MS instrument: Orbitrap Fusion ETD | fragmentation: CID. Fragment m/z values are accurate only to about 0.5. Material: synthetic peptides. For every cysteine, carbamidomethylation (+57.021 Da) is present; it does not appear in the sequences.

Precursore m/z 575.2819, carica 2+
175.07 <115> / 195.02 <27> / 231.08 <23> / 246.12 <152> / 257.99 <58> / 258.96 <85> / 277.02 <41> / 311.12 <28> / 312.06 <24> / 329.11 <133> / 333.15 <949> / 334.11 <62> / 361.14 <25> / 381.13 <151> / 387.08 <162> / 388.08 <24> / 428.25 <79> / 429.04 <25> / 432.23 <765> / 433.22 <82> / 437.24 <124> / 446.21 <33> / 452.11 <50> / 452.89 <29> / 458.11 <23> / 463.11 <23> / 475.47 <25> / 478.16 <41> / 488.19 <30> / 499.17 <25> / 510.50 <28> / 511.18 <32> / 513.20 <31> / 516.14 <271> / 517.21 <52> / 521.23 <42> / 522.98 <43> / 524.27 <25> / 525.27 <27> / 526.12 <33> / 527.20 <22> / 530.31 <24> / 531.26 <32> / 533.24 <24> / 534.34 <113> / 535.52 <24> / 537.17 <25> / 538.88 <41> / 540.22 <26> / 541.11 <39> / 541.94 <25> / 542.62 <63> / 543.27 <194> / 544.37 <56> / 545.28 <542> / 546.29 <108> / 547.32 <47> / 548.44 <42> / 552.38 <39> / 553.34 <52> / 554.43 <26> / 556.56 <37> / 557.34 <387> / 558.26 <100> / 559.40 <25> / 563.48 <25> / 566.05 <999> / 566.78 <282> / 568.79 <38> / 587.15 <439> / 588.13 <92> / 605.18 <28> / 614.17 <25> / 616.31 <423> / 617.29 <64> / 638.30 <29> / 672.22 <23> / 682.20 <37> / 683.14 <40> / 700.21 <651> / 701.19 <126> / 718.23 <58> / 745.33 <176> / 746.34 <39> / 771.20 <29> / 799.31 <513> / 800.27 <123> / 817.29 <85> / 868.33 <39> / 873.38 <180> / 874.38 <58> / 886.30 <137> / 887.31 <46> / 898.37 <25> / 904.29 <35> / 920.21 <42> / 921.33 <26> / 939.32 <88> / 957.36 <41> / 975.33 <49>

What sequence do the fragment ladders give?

With a charge of 2+, the precursor at m/z 575.2819 amounts to 1148.549 Da as a neutral molecule.

y ladder as read from the C-terminus, with water plus a proton (19.018) as the base:
y1 175.07: +156.05 = R
y2 246.12: +71.05 = A
y3 333.15: +87.03 = S
y4 432.23: +99.08 = V
y5 545.28: +113.05 = L/I
y6 616.31: +71.03 = A
y7 745.33: +129.02 = E
y8 873.38: +128.05 = K/Q
Remaining mass between the last y ion and MH+: 276.18 = possibly E + F, or E + M(+15.99), or L/I + Y

The b series goes from the N-terminus, and its starting value is a proton (1.007):
b2 277.02: +276.01 = possibly E + F, or E + M(+15.99), or L/I + Y
b4 534.34: +257.32 = possibly A + W, or C(+57.02) + P, or E + K/Q, or R + T
b5 605.18: +70.84 = A
b6 718.23: +113.05 = L/I
b7 817.29: +99.06 = V
b8 904.29: +87.00 = S
b9 975.33: +71.04 = A
Going from the last b ion to the whole peptide (MH+ minus water): 156.22 = R

That gives [276.01](K/Q)EALVSAR; these steps do not settle the rest. Read L as L or I.

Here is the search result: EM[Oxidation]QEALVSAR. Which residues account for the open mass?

EM[Oxidation] weighs 276.078, for the gap of 276.01.
Peptide mass: 1148.550 Da (calculated).

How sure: 0.99
Ions assigned:
ion	m/z
y1	175.07
y2	246.12
b2-H2O	258.96
b2	277.02
y3	333.15
b3-H2O	387.08
y4	432.23
y4 13C	433.22
y8^2	437.24
b4-H2O	516.14
b4	534.34
b4 13C	535.52
y5	545.28
y5 13C	546.29
parent-H2O^2	566.05
b5-H2O	587.15
b5	605.18
y6	616.31
y6 13C	617.29
b6-H2O	700.21
b6	718.23
y7	745.33
y7 13C	746.34
b7-H2O	799.31
b7	817.29
y8	873.38
y8 13C	874.38
b8-H2O	886.30
b8	904.29
b9-H2O	957.36
b9	975.33